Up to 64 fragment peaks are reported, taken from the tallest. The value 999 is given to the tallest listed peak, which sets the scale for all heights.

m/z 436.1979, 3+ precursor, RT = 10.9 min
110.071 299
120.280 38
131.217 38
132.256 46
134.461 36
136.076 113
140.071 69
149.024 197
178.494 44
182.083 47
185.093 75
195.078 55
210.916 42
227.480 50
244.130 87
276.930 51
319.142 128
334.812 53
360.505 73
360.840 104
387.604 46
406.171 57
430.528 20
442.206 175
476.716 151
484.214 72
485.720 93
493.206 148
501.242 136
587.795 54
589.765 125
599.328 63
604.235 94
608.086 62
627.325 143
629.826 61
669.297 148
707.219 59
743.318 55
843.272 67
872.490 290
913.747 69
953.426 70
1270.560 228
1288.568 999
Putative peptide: QTDRQGQSSHY
Assignment confidence: almost certain, 99%
PTMs: none
Precursor mass error: +1.6 ppm
Intensity explained: 32%
Cleavages seen: 6 of 10
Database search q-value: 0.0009
Protein match: Repetin (RPTN, Q6XPR3)
Species: Homo sapiens
Residues the ladder does not order: T2-R4, Q5-Q7
Interpreted peaks:
- 110.071: imm H
- 136.076: imm Y
- 182.083: y1
- 319.142: y2
- 406.171: y3
- 430.528: p-NH3+++
- 442.206: b8-H2O++
- 484.214: b4-NH3
- 485.720: b9-H2O++
- 493.206: y4
- 501.242: b4
- 589.765: y10++
- 604.235: y5-NH3
- 669.297: b6-NH3

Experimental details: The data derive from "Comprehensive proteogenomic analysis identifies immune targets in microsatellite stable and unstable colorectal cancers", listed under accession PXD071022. The sample derives from Homo sapiens. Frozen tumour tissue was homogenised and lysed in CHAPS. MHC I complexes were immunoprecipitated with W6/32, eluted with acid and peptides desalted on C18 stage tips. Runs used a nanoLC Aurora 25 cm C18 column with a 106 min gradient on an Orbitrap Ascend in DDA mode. Recorded for this sample: material: primary tumor tissue (large intestine); clinical group: mucinous adenocarcinoma; extract: HLA class I peptides (W6/32 immunoprecipitation). Measurement was carried out with no protease digestion. For these measurements the instrument was Orbitrap Ascend.